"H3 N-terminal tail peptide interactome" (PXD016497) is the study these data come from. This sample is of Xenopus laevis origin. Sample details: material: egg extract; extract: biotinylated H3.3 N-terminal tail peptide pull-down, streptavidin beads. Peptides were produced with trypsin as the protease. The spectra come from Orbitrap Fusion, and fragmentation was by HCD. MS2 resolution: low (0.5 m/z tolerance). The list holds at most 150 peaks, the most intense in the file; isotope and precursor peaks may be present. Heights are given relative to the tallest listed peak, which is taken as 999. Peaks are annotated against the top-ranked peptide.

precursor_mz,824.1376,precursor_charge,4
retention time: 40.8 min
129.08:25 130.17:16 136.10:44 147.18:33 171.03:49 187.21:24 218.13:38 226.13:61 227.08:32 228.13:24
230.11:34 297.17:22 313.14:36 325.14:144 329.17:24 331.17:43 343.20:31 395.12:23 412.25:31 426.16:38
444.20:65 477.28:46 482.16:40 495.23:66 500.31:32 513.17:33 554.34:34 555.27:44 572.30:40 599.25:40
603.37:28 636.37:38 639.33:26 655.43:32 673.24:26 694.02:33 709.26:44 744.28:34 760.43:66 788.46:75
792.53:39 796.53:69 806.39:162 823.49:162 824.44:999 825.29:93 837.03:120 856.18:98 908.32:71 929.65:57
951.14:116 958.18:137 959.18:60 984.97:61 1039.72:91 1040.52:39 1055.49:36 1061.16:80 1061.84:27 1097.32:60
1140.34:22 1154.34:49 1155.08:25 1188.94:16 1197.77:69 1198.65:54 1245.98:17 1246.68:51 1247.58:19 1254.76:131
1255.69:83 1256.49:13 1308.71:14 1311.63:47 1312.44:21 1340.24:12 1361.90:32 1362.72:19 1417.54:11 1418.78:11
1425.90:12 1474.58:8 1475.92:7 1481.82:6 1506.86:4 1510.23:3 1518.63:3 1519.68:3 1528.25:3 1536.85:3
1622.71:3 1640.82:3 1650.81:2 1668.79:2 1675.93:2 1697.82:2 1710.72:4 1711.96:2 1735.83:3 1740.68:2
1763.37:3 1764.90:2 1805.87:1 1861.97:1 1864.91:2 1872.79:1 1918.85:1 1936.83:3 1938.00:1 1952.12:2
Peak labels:
mz,ion
147.18,y1+
218.13,y2+
744.28,y7+
1710.72,y16+
856.18,y16++
929.65,y17++
958.18,y18++
639.33,y18+++
1039.72,y19++
1097.32,y20++
1154.34,y21++
1197.77,y22++
1254.76,y23++
837.03,y23+++
1061.16,y31+++
171.03,b2+
343.20,b4+
673.24,b8+
792.53,b16++
1640.82,b17+
1697.82,b18+
1055.49,b21++
1474.58,b29++
129.08,y1-H2O+
329.17,y3-H2O+
325.14,b4-H2O+
655.43,b8-H2O+
1418.78,b15-H2O+
951.14,y27+++ or b28+++
136.10,immonium Y
Proposed peptides:
1. IGGDTGATINSNDYGFGGQKRPLDDGDQPEAK (prob. 99%)
Chemical formula: C138H213N41O53; Calculated monoisotopic mass: 3292.5232 Da; Explained intensity: 32%; Cleavages seen: 19 of 31; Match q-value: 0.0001; Source protein: Far upstream element-binding protein 1 (fubp1.L, Q6IRB9); Residues: 34-65; Species: Xenopus laevis